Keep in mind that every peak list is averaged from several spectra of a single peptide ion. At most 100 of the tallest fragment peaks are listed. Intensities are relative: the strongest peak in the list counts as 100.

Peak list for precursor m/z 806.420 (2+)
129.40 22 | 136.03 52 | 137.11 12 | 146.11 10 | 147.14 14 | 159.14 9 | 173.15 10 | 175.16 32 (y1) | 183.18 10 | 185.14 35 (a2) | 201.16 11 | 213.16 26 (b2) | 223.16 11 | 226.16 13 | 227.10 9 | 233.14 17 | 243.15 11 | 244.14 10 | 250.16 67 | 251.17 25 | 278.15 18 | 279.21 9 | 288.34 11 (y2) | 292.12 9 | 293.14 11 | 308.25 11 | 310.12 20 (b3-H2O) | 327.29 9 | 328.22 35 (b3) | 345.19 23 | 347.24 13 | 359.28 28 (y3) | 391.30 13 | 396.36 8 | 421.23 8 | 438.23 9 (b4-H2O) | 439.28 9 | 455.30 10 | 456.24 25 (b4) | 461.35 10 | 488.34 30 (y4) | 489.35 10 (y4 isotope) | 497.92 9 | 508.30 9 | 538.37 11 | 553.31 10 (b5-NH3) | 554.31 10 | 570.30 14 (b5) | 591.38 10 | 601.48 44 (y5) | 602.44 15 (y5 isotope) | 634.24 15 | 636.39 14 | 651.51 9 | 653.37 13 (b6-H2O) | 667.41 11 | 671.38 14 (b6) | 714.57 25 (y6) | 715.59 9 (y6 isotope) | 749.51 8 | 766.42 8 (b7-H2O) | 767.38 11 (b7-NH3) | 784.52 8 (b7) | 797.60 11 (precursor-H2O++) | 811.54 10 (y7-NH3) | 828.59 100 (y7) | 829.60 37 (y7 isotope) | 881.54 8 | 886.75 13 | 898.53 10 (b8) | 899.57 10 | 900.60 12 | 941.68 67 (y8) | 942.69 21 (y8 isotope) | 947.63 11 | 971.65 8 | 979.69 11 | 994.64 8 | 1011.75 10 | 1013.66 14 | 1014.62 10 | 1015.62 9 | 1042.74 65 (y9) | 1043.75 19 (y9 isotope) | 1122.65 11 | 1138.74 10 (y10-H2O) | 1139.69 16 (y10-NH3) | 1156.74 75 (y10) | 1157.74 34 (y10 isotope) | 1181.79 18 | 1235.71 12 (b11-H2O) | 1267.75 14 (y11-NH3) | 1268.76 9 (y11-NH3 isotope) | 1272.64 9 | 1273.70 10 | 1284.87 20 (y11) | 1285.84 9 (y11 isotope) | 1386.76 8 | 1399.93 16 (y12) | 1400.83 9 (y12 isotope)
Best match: DPDQNTINILEAIR (99%)
Mods: none
Formula: C68H114N20O25
Intensity explained: 57%
Bonds covered: 12 of 13

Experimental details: The sample derives from Zea mays. Fragmentation was done with HCD. Fragment masses are of low resolution, good to about 0.5 m/z.